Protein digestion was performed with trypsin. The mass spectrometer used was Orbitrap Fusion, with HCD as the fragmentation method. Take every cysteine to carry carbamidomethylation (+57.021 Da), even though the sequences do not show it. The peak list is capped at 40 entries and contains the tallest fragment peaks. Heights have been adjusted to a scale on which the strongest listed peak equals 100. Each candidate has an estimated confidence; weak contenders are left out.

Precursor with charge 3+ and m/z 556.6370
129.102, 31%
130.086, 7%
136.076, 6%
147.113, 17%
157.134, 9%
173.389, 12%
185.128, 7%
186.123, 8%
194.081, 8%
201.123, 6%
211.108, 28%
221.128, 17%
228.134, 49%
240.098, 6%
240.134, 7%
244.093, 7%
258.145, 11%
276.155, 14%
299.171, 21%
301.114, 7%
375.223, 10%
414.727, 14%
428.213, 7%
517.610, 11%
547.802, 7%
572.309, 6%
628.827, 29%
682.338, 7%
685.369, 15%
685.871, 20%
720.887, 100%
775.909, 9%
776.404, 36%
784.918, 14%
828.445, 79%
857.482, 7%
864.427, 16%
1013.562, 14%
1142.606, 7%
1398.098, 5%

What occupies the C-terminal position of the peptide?
It is lysine (K).

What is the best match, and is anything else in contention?
VQALNEGKPENIVEK - 0.99

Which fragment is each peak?
129.102 [y1-H2O] | 130.086 [y1-NH3] | 147.113 [y1] | 157.134 [internal-AL-CO] | 185.128 [internal-AL] | 186.123 [internal-GK] | 211.108 [b2-NH3] | 228.134 [b2] | 244.093 [internal-NE] | 258.145 [y2-H2O] | 276.155 [y2] | 299.171 [b3] | 301.114 [internal-NEG] | 375.223 [y3] | 414.727 [y7^2] | 428.213 [internal-ALNE] | 628.827 [y11^2] | 682.338 [internal-PENIVE] | 685.369 [y12^2] | 685.871 [y12^2 13C] | 720.887 [y13^2] | 775.909 [y14-H2O^2] | 776.404 [y14-NH3^2] | 784.918 [y14^2] | 828.445 [y7] | 1013.562 [y9] | 1142.606 [y10]

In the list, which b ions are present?
b2 and b3.

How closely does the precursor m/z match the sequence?
The deviation from the calculated m/z of 556.6369 is +0.1 ppm.

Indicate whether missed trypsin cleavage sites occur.
No site was missed.

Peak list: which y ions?
y1, y2, y3, y7, y9, y10, y11, y12, y13 and y14.